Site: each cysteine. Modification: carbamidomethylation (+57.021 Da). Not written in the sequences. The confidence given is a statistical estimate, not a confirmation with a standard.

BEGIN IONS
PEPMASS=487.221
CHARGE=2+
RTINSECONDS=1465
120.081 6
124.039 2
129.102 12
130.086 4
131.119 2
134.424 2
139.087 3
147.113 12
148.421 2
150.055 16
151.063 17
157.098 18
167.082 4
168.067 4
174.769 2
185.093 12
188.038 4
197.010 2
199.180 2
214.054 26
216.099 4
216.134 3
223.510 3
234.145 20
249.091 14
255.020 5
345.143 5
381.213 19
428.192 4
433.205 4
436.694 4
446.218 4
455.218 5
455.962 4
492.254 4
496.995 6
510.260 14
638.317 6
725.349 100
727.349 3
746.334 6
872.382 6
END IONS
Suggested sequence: TM[Oxidation]SQEFSK - 0.99
Modifications: oxidation on M2
Formula: C40H64N10O16S
Theoretical neutral mass: 972.4222 Da
Matched intensity: 62%
Backbone bonds with an ion: 7 of 7
Protein: E3 ubiquitin-protein ligase BRE1A (RNF20, Q5VTR2)
Order not fixed by the main ion series: none
Peak labels: 147.113 y1, 234.145 y2, 381.213 y3, 510.260 y4, 638.317 y5, 725.349 y6, 872.382 y7, 436.694 y7^2, 249.091 b2, 129.102 y1-H2O, 130.086 y1-NH3, 216.134 y2-H2O, 185.093 b2-CH4SO, 455.218 parent-CH4SO^2, 216.099 int SQ, 345.143 int SQE, 120.081 imm F

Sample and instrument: Sample from Homo sapiens. The peptides come from proteins digested with trypsin. Which fragmentation method? HCD.